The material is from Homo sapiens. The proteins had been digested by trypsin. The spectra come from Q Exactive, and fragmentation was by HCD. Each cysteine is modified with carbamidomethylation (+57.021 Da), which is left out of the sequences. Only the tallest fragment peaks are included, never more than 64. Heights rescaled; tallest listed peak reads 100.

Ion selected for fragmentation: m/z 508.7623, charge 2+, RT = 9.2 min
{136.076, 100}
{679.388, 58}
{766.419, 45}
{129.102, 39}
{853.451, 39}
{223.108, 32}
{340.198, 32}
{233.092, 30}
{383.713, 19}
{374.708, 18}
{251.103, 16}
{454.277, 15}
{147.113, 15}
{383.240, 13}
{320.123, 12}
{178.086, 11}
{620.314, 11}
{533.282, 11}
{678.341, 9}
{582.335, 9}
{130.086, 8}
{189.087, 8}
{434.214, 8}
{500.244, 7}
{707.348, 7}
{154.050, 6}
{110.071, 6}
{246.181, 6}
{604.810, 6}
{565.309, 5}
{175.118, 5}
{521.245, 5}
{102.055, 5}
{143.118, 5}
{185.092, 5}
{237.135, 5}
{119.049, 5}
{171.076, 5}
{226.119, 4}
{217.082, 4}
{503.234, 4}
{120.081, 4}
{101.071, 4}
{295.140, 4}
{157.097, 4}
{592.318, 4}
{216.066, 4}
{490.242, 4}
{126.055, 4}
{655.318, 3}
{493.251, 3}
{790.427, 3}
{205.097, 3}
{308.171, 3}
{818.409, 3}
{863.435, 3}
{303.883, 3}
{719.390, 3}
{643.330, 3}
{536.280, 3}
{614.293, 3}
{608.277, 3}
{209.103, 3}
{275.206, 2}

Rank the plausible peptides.
1. YSSPQAHVK, probability 99%

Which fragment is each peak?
{"Imm-Q": 101.071, "Imm-H": 110.071, "y1-H2O": 129.102, "y1-NH3": 130.086, "Imm-Y": 136.076, "y1": 147.113, "internal SP-CO": 157.097, "internal SP": 185.092, "internal AH": 209.103, "a2": 223.108, "internal PQ": 226.119, "b2-H2O": 233.092, "internal HV": 237.135, "y2": 246.181, "b2": 251.103, "internal AHV": 308.171, "b3-H2O": 320.123, "y6++": 340.198, "y7-H2O++": 374.708, "y3": 383.240, "y7++": 383.713, "internal PQAH": 434.214, "y4": 454.277, "precursor-NH3++": 500.244, "internal PQAHV": 533.282, "y5-NH3": 565.309, "y5": 582.335, "y6": 679.388, "y7": 766.419, "y8": 853.451}

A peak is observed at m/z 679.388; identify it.
m/z 679.388 is assigned as y6, that is, the last 6 residues (PQAHVK), charge 1+.

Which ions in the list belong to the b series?
b2.

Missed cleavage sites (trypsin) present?
No.

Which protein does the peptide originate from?
Titin (TTN, Q8WZ42), residues 33069 to 33077.